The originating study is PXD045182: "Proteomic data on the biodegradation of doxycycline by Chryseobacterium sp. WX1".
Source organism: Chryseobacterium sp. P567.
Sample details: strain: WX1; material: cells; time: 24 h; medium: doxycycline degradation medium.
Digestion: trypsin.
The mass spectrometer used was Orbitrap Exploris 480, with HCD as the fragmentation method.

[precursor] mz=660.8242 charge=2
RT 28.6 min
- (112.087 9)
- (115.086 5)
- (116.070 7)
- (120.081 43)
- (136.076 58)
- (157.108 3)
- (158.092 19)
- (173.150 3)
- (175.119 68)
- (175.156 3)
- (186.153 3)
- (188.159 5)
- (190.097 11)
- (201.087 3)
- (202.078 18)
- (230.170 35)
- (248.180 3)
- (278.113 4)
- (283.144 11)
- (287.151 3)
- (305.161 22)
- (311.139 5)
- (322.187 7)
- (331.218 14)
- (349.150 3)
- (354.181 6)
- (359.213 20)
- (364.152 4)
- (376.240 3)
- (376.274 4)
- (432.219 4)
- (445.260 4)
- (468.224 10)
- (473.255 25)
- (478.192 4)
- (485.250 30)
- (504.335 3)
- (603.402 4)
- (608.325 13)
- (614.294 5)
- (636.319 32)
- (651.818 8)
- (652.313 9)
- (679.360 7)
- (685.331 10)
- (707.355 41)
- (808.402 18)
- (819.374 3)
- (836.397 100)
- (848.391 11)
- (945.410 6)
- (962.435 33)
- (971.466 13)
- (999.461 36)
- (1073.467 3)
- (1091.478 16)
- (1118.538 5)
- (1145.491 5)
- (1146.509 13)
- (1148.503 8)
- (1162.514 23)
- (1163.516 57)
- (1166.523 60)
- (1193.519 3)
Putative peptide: [+229.1629]-ENYAEYFR
Probability: 0.99
Calculated mass: 1319.6349 Da
Mass error: -0.8 ppm
Intensity explained: 73%
Bonds covered: 7 of 7
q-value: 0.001
Annotated peaks:
  175.119 y1
  322.187 y2
  485.250 y3
  614.294 y4
  685.331 y5
  848.391 y6
  962.435 y7
  359.213 b1
  473.255 b2
  636.319 b3
  707.355 b4
  836.397 b5
  999.461 b6
  157.108 y1-H2O
  158.092 y1-NH3
  305.161 y2-NH3
  468.224 y3-NH3
  945.410 y7-NH3
  819.374 b5-NH3
  331.218 a1
  445.260 a2
  608.325 a3
  679.360 a4
  808.402 a5
  971.466 a6
  651.818 precursor-H2O²⁺
  652.313 precursor-NH3²⁺
  201.087 int(AE)
  278.113 int(NY)
  283.144 int(YF-CO)
  311.139 int(YF)
  349.150 int(NYA)
  364.152 int(YAE)
  478.192 int(NYAE)
  112.087 imm(R-NH3)
  120.081 imm(F)
  136.076 imm(Y)
  230.170 cleaved tag